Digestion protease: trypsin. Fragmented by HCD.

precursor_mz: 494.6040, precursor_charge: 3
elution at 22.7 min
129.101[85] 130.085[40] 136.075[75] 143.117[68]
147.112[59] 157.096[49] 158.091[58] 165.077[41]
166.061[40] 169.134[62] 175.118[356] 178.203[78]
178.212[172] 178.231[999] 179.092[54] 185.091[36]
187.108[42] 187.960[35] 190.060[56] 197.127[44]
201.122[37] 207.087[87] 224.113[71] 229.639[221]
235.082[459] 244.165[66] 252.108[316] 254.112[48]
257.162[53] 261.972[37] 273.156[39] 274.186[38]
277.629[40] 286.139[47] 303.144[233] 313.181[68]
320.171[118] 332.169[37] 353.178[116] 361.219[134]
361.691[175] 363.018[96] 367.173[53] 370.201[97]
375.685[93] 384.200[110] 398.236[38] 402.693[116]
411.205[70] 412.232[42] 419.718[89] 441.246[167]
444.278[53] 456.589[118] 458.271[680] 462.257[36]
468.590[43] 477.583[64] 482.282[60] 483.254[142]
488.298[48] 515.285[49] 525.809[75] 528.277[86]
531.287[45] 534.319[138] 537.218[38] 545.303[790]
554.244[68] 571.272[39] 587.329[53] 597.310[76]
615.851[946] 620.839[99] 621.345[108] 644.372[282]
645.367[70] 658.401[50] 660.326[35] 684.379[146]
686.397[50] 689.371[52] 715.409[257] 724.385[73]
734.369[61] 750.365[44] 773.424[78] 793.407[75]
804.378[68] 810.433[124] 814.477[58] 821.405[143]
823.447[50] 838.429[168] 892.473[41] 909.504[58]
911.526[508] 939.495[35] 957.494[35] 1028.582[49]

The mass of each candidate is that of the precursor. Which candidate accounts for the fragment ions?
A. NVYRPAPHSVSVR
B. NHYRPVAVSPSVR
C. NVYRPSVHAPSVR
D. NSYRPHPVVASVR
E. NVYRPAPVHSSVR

Answer B: NHYRPVAVSPSVR. The matched b and y ions number 4 for A, 20 for B, 6 for C, 4 for D and 4 for E.

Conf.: near certain
Explained peaks: 175.118 is y1, 274.186 is y2, 361.219 is y3, 458.271 is y4, 229.639 is y4++, 545.303 is y5, 273.156 is y5++, 644.372 is y6, 715.409 is y7, 814.477 is y8, 911.526 is y9, 534.319 is y10++, 615.851 is y11++, 684.379 is y12++, 456.589 is y12+++, 252.108 is b2, 571.272 is b4, 286.139 is b4++, 384.200 is b6++, 838.429 is b7, 419.718 is b7++, 158.091 is y1-NH3, 257.162 is y2-NH3, 441.246 is y4-NH3, 528.277 is y5-NH3, 525.809 is y10-NH3++, 235.082 is b2-NH3, 554.244 is b4-NH3, 277.629 is b4-NH3++, 750.365 is b6-NH3, 375.685 is b6-NH3++, 821.405 is b7-NH3, 411.205 is b7-NH3++, 224.113 is a2, 810.433 is a7, 157.096 is internal SP-CO, 169.134 is internal PV-CO, 185.091 is internal SP, 187.108 is internal VS, 197.127 is internal PV, 320.171 is internal YR, 136.075 is immonium Y